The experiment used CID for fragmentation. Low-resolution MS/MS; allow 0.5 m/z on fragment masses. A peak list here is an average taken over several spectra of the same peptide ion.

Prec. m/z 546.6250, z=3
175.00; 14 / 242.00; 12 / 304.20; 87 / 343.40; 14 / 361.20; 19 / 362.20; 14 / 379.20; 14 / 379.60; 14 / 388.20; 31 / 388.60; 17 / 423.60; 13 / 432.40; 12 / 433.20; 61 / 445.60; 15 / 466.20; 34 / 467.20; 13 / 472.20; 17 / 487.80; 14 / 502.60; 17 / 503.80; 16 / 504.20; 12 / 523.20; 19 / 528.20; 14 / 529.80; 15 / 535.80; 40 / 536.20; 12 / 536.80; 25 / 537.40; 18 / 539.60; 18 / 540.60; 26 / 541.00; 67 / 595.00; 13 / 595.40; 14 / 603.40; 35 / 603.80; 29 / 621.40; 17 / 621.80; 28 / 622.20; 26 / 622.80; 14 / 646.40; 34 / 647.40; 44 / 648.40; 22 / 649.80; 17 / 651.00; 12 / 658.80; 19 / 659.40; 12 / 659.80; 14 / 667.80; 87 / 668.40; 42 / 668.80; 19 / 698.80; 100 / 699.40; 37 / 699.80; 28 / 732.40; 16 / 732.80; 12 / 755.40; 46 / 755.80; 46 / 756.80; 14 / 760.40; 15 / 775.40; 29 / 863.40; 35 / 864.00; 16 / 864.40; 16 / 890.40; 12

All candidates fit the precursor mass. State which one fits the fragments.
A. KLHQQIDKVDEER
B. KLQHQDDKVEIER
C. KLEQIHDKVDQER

Final answer: A, KLHQQIDKVDEER. Count the b and y ions that match: 18 for A, 9 for B and 13 for C.

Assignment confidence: near certain
Assigned peaks:
y1 175.00
y2 304.20
y3 433.20
y5 647.40
y6 775.40
y6++ 388.20
y7 890.40
y8++ 502.60
y11++ 698.80
y11+++ 466.20
y12++ 755.40
b3 379.20
b7 863.40
b7++ 432.40
b10++ 603.40
b11++ 667.80
b12++ 732.40
b3-H2O 361.20
y7++ or b11+++ 445.60
precursor-H2O+++ 541.00
y5 13C 648.40